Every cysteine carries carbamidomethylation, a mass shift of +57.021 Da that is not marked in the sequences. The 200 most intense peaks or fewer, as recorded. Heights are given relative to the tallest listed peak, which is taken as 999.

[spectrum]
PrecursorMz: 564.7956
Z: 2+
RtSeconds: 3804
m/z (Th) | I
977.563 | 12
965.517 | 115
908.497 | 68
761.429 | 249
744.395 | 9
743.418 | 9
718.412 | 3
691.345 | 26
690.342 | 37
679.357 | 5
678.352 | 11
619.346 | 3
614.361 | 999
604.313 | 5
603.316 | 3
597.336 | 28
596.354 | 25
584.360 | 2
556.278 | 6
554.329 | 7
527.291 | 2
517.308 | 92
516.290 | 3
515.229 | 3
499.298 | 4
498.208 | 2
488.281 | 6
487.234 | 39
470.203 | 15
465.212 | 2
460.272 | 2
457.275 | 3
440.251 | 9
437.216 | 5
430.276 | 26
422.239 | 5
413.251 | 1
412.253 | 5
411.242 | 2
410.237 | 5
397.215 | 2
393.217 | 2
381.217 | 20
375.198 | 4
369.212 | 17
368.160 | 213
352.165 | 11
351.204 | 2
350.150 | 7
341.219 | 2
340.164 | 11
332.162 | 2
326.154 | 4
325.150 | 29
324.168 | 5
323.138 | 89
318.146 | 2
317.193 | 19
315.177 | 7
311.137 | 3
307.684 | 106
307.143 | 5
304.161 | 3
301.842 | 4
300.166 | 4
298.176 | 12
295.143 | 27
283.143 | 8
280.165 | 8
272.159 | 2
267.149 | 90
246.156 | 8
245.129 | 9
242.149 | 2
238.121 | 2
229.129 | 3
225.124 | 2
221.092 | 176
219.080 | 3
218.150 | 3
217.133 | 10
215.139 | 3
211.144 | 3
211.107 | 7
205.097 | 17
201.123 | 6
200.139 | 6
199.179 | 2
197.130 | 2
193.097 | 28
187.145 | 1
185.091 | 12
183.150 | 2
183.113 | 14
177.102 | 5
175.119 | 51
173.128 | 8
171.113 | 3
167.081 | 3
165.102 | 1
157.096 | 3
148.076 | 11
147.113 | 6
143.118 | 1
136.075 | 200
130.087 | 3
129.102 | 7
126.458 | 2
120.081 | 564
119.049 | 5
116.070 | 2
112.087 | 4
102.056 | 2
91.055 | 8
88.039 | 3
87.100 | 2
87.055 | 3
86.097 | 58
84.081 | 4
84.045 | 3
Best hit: YGFFPSLAAR
Certainty: firm, 99%
Formula: C55H77N13O13 | Theoretical neutral mass: 1127.5764 Da | Precursor mass error: +0.2 ppm | Intensity explained: 88% | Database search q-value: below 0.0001 | Source protein: Serine aminopeptidase S33 domain-containing protein (SMACR_06635, A0A8S8ZP31) | Position in protein: 45-54 | Organism: Sordaria macrospora | Residues whose order the peaks leave open: none
Fragment annotation: 86.097 (Imm-L/I) | 87.100 (Imm-L/I isotope) | 112.087 (Imm-R-NH3) | 120.081 (Imm-F) | 136.075 (Imm-Y) | 157.096 (int PS-CO) | 167.081 (int PS-H2O) | 173.128 (int SL-CO) | 175.119 (y1) | 177.102 (int GF-CO) | 183.113 (int SL-H2O) | 185.091 (int PS) | 193.097 (a2) | 201.123 (int SL) | 205.097 (int GF) | 217.133 (int FP-CO) | 221.092 (b2) | 229.129 (y2-NH3) | 245.129 (int FP) | 246.156 (y2) | 267.149 (int FF-CO) | 272.159 (int SLA) | 280.165 (int PSL-H2O) | 295.143 (int FF) | 298.176 (int PSL) | 300.166 (y3-NH3) | 307.684 (y6++) | 317.193 (y3) | 332.162 (int FPS) | 340.164 (a3) | 350.150 (b3-H2O) | 352.165 (int GFF) | 368.160 (b3) | 369.212 (int PSLA) | 381.217 (y7++) | 413.251 (y4-NH3) | 430.276 (y4) | 440.251 (int PSLAA) | 487.234 (a4) | 499.298 (y5-H2O) | 515.229 (b4) | 517.308 (y5) | 556.278 (parent-NH3++) | 596.354 (y6-H2O) | 597.336 (y6-NH3) | 614.361 (y6) | 743.418 (y7-H2O) | 761.429 (y7) | 908.497 (y8) | 965.517 (y9)

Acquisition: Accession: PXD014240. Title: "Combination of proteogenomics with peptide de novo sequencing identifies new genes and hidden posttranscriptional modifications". Organism: Sordaria macrospora. Recorded for this sample: strain: R19027 (wild type); genotype: wild type; genome: PRJNA391581; material: mycelium; time: 7 days; medium: BMM liquid medium; method: trypsin digestion, pH 8. Protease used: trypsin.